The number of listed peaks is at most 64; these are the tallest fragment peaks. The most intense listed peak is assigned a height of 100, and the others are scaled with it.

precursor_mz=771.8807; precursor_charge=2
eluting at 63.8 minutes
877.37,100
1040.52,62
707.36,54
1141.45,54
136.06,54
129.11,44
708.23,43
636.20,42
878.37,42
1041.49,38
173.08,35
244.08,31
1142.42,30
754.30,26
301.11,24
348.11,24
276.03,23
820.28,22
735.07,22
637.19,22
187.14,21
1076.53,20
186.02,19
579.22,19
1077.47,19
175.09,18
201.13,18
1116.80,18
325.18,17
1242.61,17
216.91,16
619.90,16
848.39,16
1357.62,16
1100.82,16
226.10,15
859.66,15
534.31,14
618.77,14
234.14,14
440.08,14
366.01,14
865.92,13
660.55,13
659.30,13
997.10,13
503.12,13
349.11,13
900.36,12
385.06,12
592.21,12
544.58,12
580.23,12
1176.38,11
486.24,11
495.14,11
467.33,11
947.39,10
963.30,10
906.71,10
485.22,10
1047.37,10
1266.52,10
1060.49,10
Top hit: ANDTTYGLAGGVFTR
Est. probability: 99%
Calculated mass: 1541.7474 Da | Precursor error: -0.4 ppm | Matched intensity: 49% | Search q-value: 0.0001 | From protein: Aldehyde dehydrogenase 9 family member A1 S homeolog (aldh9a1.S, Q7ZXX4) | Protein positions: 436-450 | Order not fixed by the main ion series: A1-N2, G11-F13
Annotation: 136.06 Y immonium | 175.09 y1 | 186.02 b2 | 276.03 y2 | 301.11 b3 | 385.06 b4-NH3 | 503.12 b5 | 579.22 y5 | 636.20 y6 | 637.19 y6+i | 707.36 y7 | 820.28 y8 | 877.37 y9 | 878.37 y9+i | 947.39 b10-NH3 | 1040.52 y10 | 1041.49 y10+i | 1141.45 y11 | 1142.42 y11+i | 1242.61 y12 | 1357.62 y13

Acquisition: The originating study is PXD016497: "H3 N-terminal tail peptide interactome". Sampled organism(s): Xenopus laevis. Conditions of this sample: material: egg extract; extract: biotinylated H3.3 N-terminal tail peptide pull-down, streptavidin beads. The enzyme used for digestion was trypsin. Instrument = Orbitrap Fusion; fragmentation = HCD. MS2 resolution: low (0.5 m/z tolerance).